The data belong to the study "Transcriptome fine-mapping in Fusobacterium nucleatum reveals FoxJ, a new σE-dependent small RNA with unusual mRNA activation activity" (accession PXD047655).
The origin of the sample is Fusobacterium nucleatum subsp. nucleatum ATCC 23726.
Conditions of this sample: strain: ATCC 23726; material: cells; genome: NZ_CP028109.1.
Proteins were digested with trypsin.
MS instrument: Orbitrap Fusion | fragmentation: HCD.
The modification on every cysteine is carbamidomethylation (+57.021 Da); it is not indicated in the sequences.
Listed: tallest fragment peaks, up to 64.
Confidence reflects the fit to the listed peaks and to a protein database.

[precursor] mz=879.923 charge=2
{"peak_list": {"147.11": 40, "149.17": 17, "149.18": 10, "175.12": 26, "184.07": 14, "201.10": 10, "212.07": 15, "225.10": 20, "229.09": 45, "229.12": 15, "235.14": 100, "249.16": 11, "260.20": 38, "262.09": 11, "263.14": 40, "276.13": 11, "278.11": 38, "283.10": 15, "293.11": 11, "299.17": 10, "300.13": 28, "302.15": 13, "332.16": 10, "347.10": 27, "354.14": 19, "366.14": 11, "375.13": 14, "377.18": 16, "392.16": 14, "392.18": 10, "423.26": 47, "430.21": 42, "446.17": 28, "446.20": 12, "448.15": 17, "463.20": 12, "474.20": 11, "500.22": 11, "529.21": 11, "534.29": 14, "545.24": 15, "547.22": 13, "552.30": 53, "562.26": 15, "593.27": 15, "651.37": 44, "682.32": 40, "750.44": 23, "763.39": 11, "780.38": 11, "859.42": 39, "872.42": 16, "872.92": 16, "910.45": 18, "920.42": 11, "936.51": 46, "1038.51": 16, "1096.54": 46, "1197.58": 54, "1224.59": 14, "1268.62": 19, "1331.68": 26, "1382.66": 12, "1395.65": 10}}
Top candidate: VYNNATCGEVVEYLK (confidence 0.99)
Mods: only the fixed ones; Elemental formula: C77H119N19O26S; Calculated monoisotopic mass: 1757.8294 Da; Intensity explained: 62%; Backbone bonds with an ion: 12 of 14; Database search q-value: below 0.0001; Protein's organism: Fusobacterium nucleatum; Order taken from the database: V1-Y2, G8-E9
Identified fragments: 147.11 (y1+) | 201.10 (int. NN-CO) | 229.09 (int. NN) | 229.12 (int. EV) | 235.14 (a2+) | 260.20 (y2+) | 262.09 (int. TC) | 263.14 (b2+) | 278.11 (int. YN) | 293.11 (int. EY) | 300.13 (int. NNA) | 347.10 (int. CGE) | 377.18 (b3+) | 392.16 (int. YNN) | 392.18 (int. VEY) | 423.26 (y3+) | 446.17 (int. CGEV) | 448.15 (int. TCGE) | 463.20 (int. YNNA) | 474.20 (b4-NH3+) | 534.29 (y4-H2O+) | 545.24 (b5-NH3+) | 552.30 (y4+) | 562.26 (b5+) | 651.37 (y5+) | 750.44 (y6+) | 936.51 (y8+) | 1096.54 (y9+) | 1197.58 (y10+) | 1268.62 (y11+) | 1382.66 (y12+)